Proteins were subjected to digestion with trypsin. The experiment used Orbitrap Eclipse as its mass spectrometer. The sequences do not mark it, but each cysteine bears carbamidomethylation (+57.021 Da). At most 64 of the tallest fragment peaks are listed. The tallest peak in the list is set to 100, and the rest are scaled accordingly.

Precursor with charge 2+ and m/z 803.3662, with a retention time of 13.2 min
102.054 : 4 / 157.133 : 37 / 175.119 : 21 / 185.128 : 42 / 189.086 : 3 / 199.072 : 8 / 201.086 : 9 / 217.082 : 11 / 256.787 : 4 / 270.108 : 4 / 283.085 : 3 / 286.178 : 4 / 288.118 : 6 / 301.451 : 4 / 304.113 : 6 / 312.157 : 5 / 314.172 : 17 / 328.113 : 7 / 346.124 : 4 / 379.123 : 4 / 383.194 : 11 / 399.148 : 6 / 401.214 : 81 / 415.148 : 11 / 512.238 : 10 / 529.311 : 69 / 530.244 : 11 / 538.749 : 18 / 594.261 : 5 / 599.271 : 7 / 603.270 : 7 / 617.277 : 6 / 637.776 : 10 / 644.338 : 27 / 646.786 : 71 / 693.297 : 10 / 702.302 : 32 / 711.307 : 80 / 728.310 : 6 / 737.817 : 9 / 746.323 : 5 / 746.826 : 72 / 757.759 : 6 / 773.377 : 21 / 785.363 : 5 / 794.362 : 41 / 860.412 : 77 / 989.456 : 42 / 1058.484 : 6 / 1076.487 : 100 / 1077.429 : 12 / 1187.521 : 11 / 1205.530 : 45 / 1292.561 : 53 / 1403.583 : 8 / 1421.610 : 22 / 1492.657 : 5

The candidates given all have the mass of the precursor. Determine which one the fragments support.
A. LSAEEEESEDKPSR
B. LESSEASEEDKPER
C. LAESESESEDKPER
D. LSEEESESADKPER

LAESESESEDKPER, labeled C.

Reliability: 0.99
Identified fragments: 102.05 (imm. E), 157.13 (a2), 175.12 (y1), 185.13 (b2), 189.09 (internal ES-CO), 199.07 (internal ES-H2O), 201.09 (internal AE), 217.08 (internal ES), 270.11 (internal AES-H2O), 286.18 (a3), 288.12 (internal AES), 304.11 (internal SES), 314.17 (b3), 328.11 (internal ESE-H2O), 346.12 (internal ESE), 383.19 (b4-H2O), 401.21 (y3), 512.24 (b5-H2O), 529.31 (y4), 530.24 (b5), 538.75 (y9^2), 594.26 (b11-H2O^2), 599.27 (b6-H2O), 603.27 (b11^2), 617.28 (b6), 637.78 (y11-H2O^2), 644.34 (y5), 646.79 (y11^2), 702.30 (y12-H2O^2), 711.31 (y12^2), 728.31 (b7-H2O), 737.82 (y13-H2O^2), 746.32 (b7), 746.83 (y13^2), 773.38 (y6), 794.36 (parent-H2O^2), 860.41 (y7), 989.46 (y8), 1058.48 (y9-H2O), 1076.49 (y9), 1077.43 (b10), 1187.52 (b11-H2O), 1205.53 (b11), 1292.56 (y11), 1403.58 (y12-H2O), 1421.61 (y12), 1492.66 (y13)